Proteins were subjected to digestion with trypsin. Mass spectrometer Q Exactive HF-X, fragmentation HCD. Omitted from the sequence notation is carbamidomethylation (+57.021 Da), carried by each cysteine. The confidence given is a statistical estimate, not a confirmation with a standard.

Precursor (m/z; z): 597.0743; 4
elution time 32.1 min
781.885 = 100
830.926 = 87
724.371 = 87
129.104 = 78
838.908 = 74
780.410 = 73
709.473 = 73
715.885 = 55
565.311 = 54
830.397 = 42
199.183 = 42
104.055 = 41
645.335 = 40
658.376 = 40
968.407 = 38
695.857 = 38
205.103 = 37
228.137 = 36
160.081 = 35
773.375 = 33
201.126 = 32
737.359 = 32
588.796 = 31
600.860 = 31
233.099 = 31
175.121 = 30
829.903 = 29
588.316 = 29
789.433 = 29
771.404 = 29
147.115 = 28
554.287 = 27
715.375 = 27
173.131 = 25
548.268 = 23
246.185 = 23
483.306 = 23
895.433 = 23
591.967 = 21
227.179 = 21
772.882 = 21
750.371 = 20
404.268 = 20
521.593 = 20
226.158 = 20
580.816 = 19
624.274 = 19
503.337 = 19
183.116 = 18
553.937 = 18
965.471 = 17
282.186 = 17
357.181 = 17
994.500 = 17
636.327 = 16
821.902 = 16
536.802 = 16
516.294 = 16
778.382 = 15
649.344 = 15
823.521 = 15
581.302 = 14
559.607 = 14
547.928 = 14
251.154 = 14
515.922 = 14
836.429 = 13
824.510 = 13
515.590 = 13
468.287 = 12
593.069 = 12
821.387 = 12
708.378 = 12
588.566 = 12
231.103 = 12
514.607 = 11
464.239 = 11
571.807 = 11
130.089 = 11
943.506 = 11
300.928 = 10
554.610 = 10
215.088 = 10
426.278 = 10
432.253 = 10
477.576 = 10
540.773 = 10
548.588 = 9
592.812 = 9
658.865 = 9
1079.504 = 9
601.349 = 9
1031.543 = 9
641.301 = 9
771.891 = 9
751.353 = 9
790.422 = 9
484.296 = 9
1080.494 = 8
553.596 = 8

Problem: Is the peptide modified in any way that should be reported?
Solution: Yes: deamidation on N9.

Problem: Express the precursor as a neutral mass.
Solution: From (m/z − 1.00728) × 4 we get 2384.268 Da.

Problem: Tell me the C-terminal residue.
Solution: R = arginine.

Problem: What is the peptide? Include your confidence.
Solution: KPTVGLLNN[+0.9840]GTEENKGNDVTKR (0.98)

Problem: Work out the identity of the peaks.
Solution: 175.12: y1; 226.16: b2; 404.27: y3; 426.28: b4; 464.24: y12+++; 468.29: int(PTVGL); 503.34: y4; 516.29: y9++; 521.59: y14+++; 559.61: y15+++; 571.81: y10-H2O++; 580.82: y10++; 592.81: p-NH3++++; 636.33: y11-H2O++; 645.34: y11++; 695.86: y12++; 709.47: b7; 724.37: y13++; 772.88: y14-H2O++; 773.38: y14-NH3++; 781.89: y14++; 789.43: y7; 823.52: b8; 829.90: y15-H2O++; 830.40: y15-NH3++; 838.91: y15++

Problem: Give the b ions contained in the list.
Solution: b2, b4, b7 and b8.